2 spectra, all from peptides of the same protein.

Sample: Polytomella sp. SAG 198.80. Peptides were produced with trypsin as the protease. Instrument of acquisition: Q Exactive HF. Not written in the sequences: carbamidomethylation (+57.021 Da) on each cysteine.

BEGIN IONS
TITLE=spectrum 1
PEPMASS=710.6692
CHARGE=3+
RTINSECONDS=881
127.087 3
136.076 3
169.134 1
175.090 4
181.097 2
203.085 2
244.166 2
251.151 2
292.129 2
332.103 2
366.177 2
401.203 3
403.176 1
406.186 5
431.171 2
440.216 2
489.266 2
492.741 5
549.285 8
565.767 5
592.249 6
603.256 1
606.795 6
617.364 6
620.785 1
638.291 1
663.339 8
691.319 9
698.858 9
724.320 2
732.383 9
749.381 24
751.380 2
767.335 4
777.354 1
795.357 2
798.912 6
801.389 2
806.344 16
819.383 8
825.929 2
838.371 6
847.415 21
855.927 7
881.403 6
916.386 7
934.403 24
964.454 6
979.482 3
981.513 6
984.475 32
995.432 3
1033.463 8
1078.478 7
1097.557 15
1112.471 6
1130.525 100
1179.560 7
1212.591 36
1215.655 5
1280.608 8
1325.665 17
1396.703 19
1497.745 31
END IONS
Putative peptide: AMGCNVTAIDIHDDKAAEAK, 0.99
Marked peaks: 489.266 -> y5; 617.364 -> y6; 732.383 -> y7; 847.415 -> y8; 984.475 -> y9; 492.741 -> y9²⁺; 1097.557 -> y10; 549.285 -> y10²⁺; 1212.591 -> y11; 606.795 -> y11²⁺; 1325.665 -> y12; 663.339 -> y12²⁺; 1396.703 -> y13; 698.858 -> y13²⁺; 1497.745 -> y14; 749.381 -> y14²⁺; 798.912 -> y15²⁺; 855.927 -> y16²⁺; 964.454 -> y18²⁺; 203.085 -> b2; 401.203 -> y4-NH3; 175.090 -> a2; 251.151 -> internal IH; 332.103 -> internal GCN; 366.177 -> internal DIH; 431.171 -> internal GCNV
Probably mixed in: YQPVQDVADACR/2 at m/z 711.33, with 292.129 -> b2; 406.186 -> y3; 592.249 -> y5; 691.319 -> y6; 806.344 -> y7; 934.403 -> y8; 1130.525 -> y10

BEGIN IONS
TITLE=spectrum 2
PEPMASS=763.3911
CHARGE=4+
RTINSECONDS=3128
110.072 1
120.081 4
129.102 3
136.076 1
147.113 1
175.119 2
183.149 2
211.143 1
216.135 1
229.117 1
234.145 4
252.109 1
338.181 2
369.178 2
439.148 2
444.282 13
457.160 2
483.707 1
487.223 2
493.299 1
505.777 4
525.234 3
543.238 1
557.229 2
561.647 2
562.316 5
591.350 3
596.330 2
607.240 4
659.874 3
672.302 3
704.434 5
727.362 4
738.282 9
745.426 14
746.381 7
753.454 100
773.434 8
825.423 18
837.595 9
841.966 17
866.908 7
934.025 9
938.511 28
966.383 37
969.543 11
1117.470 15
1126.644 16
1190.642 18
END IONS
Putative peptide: KDM(+15.99)TDMLDFAALHNIKPM(+15.99)IELFPLSK, 0.90; alternatively KDMTDM(+15.99)LDFAALHNIKPM(+15.99)IELFPLSK, 0.05
The doubt is over which residue is modified.
Marked peaks (top candidate): 147.113 -> y1; 234.145 -> y2; 444.282 -> y4; 591.350 -> y5; 704.434 -> y6; 1190.642 -> y10; 659.874 -> y11²⁺; 773.434 -> y13²⁺; 841.966 -> y14²⁺; 561.647 -> y14³⁺; 934.025 -> y16²⁺; 969.543 -> y17²⁺; 607.240 -> b5; 738.282 -> b6; 966.383 -> b8; 483.707 -> b8²⁺; 557.229 -> b9²⁺; 866.908 -> b15²⁺; 129.102 -> y1-H2O; 1126.644 -> y10-CH4SO; 543.238 -> b5-CH4SO; 216.135 -> a2; 487.223 -> internal PM(+15.99)IE; 110.072 -> imm. H; 120.081 -> imm. F

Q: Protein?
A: Alcohol dehydrogenase-like C-terminal domain-containing protein (PPAR00522_LOCUS15429, A0A7S0V6N0, Polytomella parva).

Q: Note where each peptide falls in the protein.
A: AMGCNVTAIDIHDDKAAEAK (9-28), KDMTDMLDFAALHNIKPMIELFPLSK (113-138).

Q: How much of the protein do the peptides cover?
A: The peptides cover 46 of the 140 residues, i.e. 33%.